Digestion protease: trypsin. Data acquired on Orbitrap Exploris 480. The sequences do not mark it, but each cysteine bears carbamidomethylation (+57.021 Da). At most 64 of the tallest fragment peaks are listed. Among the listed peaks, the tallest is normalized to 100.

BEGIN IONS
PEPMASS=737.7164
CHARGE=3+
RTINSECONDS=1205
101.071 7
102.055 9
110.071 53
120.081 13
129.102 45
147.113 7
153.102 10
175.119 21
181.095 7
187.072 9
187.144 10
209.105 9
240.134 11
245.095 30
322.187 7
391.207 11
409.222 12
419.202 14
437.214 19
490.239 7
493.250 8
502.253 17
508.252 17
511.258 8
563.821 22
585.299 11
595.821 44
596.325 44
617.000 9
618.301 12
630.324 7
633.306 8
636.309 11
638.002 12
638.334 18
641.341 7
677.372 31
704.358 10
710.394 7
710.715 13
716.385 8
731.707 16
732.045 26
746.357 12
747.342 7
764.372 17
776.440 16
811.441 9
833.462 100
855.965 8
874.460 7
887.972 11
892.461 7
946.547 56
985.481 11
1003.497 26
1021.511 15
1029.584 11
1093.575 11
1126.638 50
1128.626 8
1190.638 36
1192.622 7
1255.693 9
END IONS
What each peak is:
* 175.119 = y1 +R
* 322.187 = y2 +F
* 677.372 = y5 +NQL
* 776.440 = y6 +V
* 833.462 = y7 +G
* 946.547 = y8 +I
* 1093.575 = y9 +M(+15.99)
* 1190.638 = y10 +P
* 595.821 = y10(2+)
* 887.972 = y15(2+)
* 638.002 = y16(3+) +H
* 187.072 = b2 +EG
* 437.214 = b4 +IH
* 508.252 = b5 +A
* 636.309 = b6 +Q
* 764.372 = b7 +Q
* 892.461 = b8 +K
* 1021.511 = b9 +E
* 511.258 = b9(2+)
* 633.306 = b11(2+) +PM(+15.99)
* 1029.584 = y9-CH4SO
* 1126.638 = y10-CH4SO
* 563.821 = y10-CH4SO(2+)
* 855.965 = y15-CH4SO(2+)
* 419.202 = b4-H2O
* 490.239 = b5-H2O
* 618.301 = b6-H2O
* 746.357 = b7-H2O
* 747.342 = b7-NH3
* 874.460 = b8-H2O
* 1003.497 = b9-H2O
* 502.253 = b9-H2O(2+)
* 102.055 = a1
* 409.222 = a4
* 716.385 = parent-CH4SO(3+)
* 731.707 = parent-H2O(3+)
* 732.045 = parent-NH3(3+)
* 209.105 = int. HA
* 245.095 = int. PM(+15.99)
* 101.071 = imm(Q)
* 110.071 = imm(H)
* 120.081 = imm(F)
* 596.325 = y10(2+) 13C
* 638.334 = y16(3+) 13C
Likeliest peptide: EGIHAQQKEPM(+15.99)IGVNQLFR
Match probability: 0.99
Also possible: nothing close
Molecular formula: C96H155N29O29S
Cleavages seen: 15 of 18
Order not fixed by the main ion series: E1-G2, N15-L17